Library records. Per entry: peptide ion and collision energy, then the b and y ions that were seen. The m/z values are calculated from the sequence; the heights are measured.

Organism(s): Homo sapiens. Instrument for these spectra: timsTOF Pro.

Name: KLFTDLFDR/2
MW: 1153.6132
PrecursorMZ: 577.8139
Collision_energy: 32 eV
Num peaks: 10
242.186 504 b2
389.255 650 b3
437.214 572 y3
550.298 834 y4
605.329 475 b5
665.325 708 y5
766.373 999 y6
865.482 446 b7
913.441 766 y7
1026.526 572 y8

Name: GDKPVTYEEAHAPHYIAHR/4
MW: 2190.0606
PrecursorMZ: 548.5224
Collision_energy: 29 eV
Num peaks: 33
248.653 974 y4^2
312.178 291 y2
330.185 461 y5^2
383.215 721 y3
398.203 639 b4
398.714 576 y6^2
447.241 316 y7^2
482.759 335 y8^2
496.299 487 y4
497.272 550 b5
510.238 683 b9^2
551.289 531 y9^2
586.807 550 y10^2
598.320 480 b6
614.286 392 b11^2
649.804 316 b12^2
651.329 715 y11^2
659.362 854 y5
698.331 253 b13^2
715.850 316 y12^2
761.383 152 b7
766.860 379 b14^2
796.421 493 y6
797.381 461 y13^2
847.905 278 y14^2
848.392 512 b15^2
890.425 145 b8
893.474 999 y7
897.440 190 y15^2
964.511 310 y8
1101.570 234 y9
1172.607 152 y10
1395.654 392 b13

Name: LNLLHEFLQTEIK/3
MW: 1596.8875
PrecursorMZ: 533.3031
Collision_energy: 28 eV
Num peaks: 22
228.134 363 b2
260.197 170 y2
341.218 144 b3
389.239 203 y3
454.302 64 b4
490.287 443 y4
554.811 136 b9^2
572.803 999 y9^2
591.361 139 b5
618.346 579 y5
629.346 391 y10^2
685.888 301 y11^2
720.404 173 b6
726.398 121 b12^2
731.430 317 y6
742.909 240 y12^2
867.472 224 b7
878.498 564 y7
980.556 157 b8
1007.541 240 y8
1144.600 155 y9
1257.684 136 y10

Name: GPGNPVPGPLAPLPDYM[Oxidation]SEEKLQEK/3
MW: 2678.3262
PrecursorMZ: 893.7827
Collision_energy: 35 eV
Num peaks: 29
326.146 339 b4
423.199 382 b5
495.759 136 y8^2
517.298 295 y4
522.267 928 b6
619.320 300 b7
645.393 573 y5
650.808 142 y10^2
676.341 262 b8
756.848 884 y12^2
774.436 197 y6
861.916 644 y14^2
886.478 131 b10
897.435 459 y15^2
903.478 284 y7
957.515 388 b11
990.510 240 y8
1002.503 557 y17^2
1031.014 284 y18^2
1079.540 999 y19^2
1129.075 355 y20^2
1138.567 366 b22^2
1167.652 131 b13
1177.601 535 y21^2
1202.596 147 b23^2
1234.623 207 y22^2
1263.133 377 y23^2
1379.732 55 b15
1512.689 55 y12

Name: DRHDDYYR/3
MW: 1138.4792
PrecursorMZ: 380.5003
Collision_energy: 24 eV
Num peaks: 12
262.614 235 b4^2
272.135 469 b2
320.128 315 b5^2
338.182 964 y2
409.194 546 b3
501.246 565 y3
512.733 202 y7^2
524.221 312 b4
616.273 700 y4
639.248 999 b5
731.299 424 y5
868.358 125 y6

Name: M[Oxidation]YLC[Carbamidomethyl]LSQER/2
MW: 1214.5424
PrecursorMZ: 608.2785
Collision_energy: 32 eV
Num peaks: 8
311.106 513 b2
424.190 425 b3
519.252 236 y4
584.221 378 b4
632.336 358 y5
792.367 999 y6
905.451 412 y7
1068.514 236 y8

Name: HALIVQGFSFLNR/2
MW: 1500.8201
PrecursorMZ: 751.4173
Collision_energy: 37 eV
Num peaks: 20
209.103 523 b2
289.162 197 y2
322.187 510 b3
402.246 340 y3
435.271 999 b4
534.340 924 b5
549.314 415 y4
636.346 632 y5
662.398 367 b6
719.420 578 b7
783.415 360 y6
840.436 265 y7
866.488 380 b8
953.520 279 b9
968.495 883 y8
1067.563 612 y9
1180.647 360 y10
1213.673 333 b11
1293.731 299 y11
1364.769 251 y12

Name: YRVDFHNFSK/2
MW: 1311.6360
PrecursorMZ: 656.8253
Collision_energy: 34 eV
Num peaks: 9
234.145 999 y2
381.213 282 y3
495.256 540 y4
534.267 694 b4
681.336 681 b5
818.394 505 b6
932.437 470 b7
1079.506 564 b8
1166.538 282 b9

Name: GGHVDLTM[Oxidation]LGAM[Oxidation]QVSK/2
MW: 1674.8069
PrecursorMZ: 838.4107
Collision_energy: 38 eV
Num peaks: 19
234.145 999 y2
252.109 859 b3
351.178 747 b4
461.272 447 y4
466.204 405 b5
579.289 566 b6
608.307 245 y5
679.344 412 y6
680.336 391 b7
736.366 426 y7
827.372 335 b8
849.450 196 y8
940.456 356 b9
996.485 349 y9
997.477 363 b10
1097.533 321 y10
1210.617 377 y11
1215.550 342 b12
1325.644 286 y12

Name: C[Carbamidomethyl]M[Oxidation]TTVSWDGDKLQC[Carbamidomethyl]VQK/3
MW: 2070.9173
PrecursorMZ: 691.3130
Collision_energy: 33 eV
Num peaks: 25
275.171 593 y2
308.073 364 b2
374.240 991 y3
409.121 610 b3
534.270 610 y4
538.282 542 y9^2
595.795 703 y10^2
609.237 237 b5
662.329 85 y5
688.835 999 y11^2
696.269 93 b6
705.805 711 b12^2
732.351 432 y12^2
769.834 85 b13^2
775.413 169 y6
781.885 584 y13^2
832.409 457 y14^2
849.850 610 b14^2
882.348 381 b7
882.933 703 y15^2
903.508 364 y7
956.451 508 y16^2
1018.535 237 y8
1075.556 474 y9
1376.663 85 y11

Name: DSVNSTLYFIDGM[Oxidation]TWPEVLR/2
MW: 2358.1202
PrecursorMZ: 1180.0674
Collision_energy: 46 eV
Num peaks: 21
288.203 552 y2
387.271 375 y3
416.178 598 b4
503.210 256 b5
516.314 158 y4
604.257 427 b6
613.367 999 y5
717.341 835 b7
799.446 335 y6
880.405 408 b8
900.494 263 y7
1027.473 72 b9
1047.529 66 y8
1104.551 177 y9
1140.557 204 b10
1219.578 164 y10
1255.584 204 b11
1312.606 283 b12
1332.662 302 y11
1479.730 197 y12
1642.793 355 y13

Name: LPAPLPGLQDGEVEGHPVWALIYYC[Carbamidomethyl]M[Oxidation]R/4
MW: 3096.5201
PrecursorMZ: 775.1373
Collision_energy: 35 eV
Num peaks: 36
211.144 276 b2
282.181 317 b3
322.154 52 y2
323.128 338 y4^2
379.234 302 b4
482.185 193 y3
492.318 395 b5
517.744 395 y7^2
645.248 999 y4
646.302 364 y9^2
646.392 52 b7
744.362 421 y11^2
759.476 276 b8
805.912 270 b16^2
808.312 552 y5
841.403 395 y13^2
854.439 135 b17^2
887.535 312 b9
903.973 286 b18^2
905.924 385 y14^2
921.396 338 y6
955.458 255 y15^2
997.013 364 b19^2
1002.562 359 b10
1019.979 151 y16^2
1032.531 114 b20^2
1034.480 52 y7
1048.490 68 y17^2
1059.583 286 b11
1089.073 177 b21^2
1105.517 239 y8
1106.004 62 y18^2
1145.615 260 b22^2
1170.033 125 y19^2
1188.626 265 b12
1287.694 52 b13

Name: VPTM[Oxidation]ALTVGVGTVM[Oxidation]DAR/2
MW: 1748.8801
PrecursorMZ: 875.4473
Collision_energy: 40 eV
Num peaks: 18
246.156 566 y2
361.183 225 y3
445.212 533 b4
508.218 583 y4
516.249 450 b5
607.287 483 y5
629.333 791 b6
730.380 516 b7
765.356 899 y7
829.449 466 b8
864.424 682 y8
886.470 92 b9
921.446 999 y9
985.539 258 b10
1020.514 991 y10
1121.562 475 y11
1305.683 266 y13
1575.776 533 b16